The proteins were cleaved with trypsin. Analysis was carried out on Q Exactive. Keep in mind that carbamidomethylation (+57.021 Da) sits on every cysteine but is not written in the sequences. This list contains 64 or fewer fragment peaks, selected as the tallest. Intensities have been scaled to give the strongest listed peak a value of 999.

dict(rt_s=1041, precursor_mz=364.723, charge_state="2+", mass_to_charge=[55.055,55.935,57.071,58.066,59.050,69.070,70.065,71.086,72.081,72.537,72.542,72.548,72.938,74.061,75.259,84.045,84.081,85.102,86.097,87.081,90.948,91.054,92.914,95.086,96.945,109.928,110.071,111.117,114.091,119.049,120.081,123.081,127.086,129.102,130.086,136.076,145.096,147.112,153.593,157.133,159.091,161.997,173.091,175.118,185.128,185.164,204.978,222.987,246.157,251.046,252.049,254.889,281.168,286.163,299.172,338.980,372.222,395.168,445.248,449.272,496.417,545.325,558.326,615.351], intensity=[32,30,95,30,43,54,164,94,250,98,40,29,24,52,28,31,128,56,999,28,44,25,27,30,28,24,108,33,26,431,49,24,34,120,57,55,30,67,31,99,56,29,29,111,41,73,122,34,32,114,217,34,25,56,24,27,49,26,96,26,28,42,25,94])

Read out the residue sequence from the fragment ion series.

The neutral mass of the precursor (m/z 364.723, 2+) is 727.431 Da.

y ladder, read from the C-terminal end, beginning with water plus a proton (19.018):
y1 175.118: +156.100 = R
y2 246.157: +71.039 = A
y4 445.248: +199.091 = a gap that fits A + Q (order open)
y5 558.326: +113.078 = L/I
y6 615.351: +57.025 = G
From the last y ion to the whole peptide (MH+): 113.09 = L/I

The steps fix LGL[199.091 Da]AR, where a mass stands for residues that they leave open. L stands for leucine or isoleucine, which have the same mass.

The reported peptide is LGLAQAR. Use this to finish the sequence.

AQ accounts for the 199.091 gap (calc. 199.096).
Total: 727.434 Da calculated, 727.431 Da from the precursor.

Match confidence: high
Fragment ions: 175.118 [y1]; 246.157 [y2]; 445.248 [y4]; 558.326 [y5]; 615.351 [y6]; 84.045 [immonium Q-NH3]; 86.097 [immonium L/I]